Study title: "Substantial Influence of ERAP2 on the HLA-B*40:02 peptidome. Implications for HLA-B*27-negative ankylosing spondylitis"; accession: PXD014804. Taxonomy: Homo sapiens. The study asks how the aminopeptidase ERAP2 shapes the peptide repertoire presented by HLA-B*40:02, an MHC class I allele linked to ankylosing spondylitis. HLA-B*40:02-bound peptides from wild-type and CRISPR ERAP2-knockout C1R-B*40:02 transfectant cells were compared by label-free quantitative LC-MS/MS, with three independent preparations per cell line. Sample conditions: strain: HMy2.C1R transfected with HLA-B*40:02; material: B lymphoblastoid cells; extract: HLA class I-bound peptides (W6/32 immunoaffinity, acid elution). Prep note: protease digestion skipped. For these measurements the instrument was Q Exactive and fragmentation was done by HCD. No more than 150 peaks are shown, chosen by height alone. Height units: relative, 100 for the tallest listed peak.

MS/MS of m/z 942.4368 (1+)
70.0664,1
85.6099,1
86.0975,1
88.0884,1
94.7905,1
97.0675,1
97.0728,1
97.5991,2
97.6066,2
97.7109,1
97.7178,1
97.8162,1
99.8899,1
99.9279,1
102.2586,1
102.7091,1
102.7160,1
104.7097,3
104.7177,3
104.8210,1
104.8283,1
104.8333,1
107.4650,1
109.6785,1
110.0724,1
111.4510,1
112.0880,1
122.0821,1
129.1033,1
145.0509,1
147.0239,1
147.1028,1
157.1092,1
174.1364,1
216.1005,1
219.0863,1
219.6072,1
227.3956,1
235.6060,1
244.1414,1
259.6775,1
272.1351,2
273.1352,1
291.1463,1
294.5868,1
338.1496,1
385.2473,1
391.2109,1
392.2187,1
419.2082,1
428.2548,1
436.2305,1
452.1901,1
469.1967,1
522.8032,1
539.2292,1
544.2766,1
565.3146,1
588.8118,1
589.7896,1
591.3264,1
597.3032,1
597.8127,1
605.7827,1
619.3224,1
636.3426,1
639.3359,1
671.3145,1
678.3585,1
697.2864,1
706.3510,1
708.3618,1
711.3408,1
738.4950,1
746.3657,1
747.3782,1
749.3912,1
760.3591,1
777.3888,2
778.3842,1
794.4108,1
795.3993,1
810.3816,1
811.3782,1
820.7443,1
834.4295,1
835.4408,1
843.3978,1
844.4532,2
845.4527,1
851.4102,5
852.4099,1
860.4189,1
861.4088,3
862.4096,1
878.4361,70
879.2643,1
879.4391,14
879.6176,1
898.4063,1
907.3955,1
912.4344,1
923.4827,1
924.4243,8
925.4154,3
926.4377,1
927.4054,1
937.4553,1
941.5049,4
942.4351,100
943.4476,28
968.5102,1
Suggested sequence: RDFTVSAM[Oxidation]
Estimated confidence: probable
Other candidates: nothing close
Mass error: +2.0 ppm | Species: Homo sapiens | Order not fixed by the main ion series: R1-D2, T4-V5
Fragment annotation: 671.3145 [y6], 272.1351 [b2], 419.2082 [b3], 619.3224 [b5], 706.3510 [b6], 777.3888 [b7], 760.3591 [b7-NH3], 244.1414 [a2], 391.2109 [a3], 591.3264 [a5], 678.3585 [a6], 749.3912 [a7], 878.4361 [prec-CH4SO], 924.4243 [prec-H2O], 925.4154 [prec-NH3], 942.4351 [prec], 112.0880 [Imm-R-NH3], 879.4391 [prec-CH4SO isotope]